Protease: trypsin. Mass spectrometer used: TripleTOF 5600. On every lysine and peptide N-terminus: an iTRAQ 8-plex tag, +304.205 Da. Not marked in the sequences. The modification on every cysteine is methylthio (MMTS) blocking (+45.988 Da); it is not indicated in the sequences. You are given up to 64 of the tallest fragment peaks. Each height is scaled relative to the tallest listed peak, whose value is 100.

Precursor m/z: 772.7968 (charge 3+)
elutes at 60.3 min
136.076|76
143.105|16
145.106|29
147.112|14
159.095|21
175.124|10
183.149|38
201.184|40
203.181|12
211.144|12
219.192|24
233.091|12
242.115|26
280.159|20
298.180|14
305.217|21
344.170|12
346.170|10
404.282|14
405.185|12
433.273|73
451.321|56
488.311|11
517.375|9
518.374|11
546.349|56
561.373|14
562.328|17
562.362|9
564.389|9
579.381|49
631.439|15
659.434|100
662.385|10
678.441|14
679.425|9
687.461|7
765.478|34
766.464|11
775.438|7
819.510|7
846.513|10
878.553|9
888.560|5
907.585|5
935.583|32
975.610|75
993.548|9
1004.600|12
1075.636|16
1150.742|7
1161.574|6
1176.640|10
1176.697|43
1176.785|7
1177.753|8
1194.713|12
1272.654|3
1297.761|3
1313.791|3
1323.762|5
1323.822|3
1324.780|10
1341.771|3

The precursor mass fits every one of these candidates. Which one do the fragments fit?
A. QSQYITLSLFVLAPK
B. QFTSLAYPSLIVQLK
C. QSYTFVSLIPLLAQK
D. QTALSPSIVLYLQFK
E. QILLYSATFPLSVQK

Best fit: E

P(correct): 99%
Peak identities:
  136.076 imm. Y
  183.149 internal PL-CO
  211.144 internal PL
  433.273 b1
  451.321 y1
  488.311 y6 2+
  546.349 b2
  579.381 y2
  631.439 a3
  659.434 b3
  678.441 y3
  765.478 y4
  878.553 y5
  907.585 a5
  935.583 b5
  975.610 y6
  1004.600 b6-H2O
  1075.636 b7-H2O
  1176.697 b8-H2O
  1194.713 b8
  1323.762 b9-H2O
  1341.771 b9